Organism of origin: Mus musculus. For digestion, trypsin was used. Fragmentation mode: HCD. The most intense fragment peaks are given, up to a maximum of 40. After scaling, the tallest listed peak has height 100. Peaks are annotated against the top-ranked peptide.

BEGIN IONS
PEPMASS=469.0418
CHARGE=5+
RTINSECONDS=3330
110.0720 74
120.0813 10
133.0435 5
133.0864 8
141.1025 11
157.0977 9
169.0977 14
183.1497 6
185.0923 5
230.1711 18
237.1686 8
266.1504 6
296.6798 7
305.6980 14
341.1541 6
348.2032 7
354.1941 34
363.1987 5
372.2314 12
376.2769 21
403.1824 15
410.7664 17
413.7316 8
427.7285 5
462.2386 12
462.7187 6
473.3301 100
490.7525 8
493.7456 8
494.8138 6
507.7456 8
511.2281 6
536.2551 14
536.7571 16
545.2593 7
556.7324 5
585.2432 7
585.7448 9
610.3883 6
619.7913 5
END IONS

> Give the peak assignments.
{"376.2769": "y1", "473.3301": "y2", "237.1686": "y2^2", "610.3883": "y3", "305.6980": "y3^2", "410.7664": "y5^2", "494.8138": "y7^2", "403.1824": "b4^2", "556.7324": "b6^2", "585.2432": "b7^2", "296.6798": "b3-98^2", "354.1941": "b4-98^2", "427.7285": "b5-98^2", "507.7456": "b6-98^2", "536.2551": "b7-98^2", "141.1025": "internal PA-28", "157.0977": "internal PS-28", "169.0977": "internal PA", "185.0923": "internal PS", "266.1504": "internal PAP", "348.2032": "internal PLH", "110.0720": "immonium H", "120.0813": "immonium F", "133.0435": "immonium C(cam)", "230.1711": "intact tag", "536.7571": "b7-98^2 M+1", "585.7448": "b7^2 M+1"}

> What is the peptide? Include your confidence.
[+229.1629]-RHS[+79.9663]DFC[+57.0215]GPSPAPLHPK[+229.1629], very high, 99%

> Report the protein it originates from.
MAP/microtubule affinity-regulating kinase 4 (Mark4, Q8CIP4), residues 421 to 436.

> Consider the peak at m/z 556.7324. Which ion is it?
It is b6^2 at m/z 556.7324: the first 6 residues (RHSDFC), charge 2+.

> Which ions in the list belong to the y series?
y1, y2, y3, y5 and y7.

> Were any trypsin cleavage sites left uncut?
Missed cleavage count: 1; located after R1.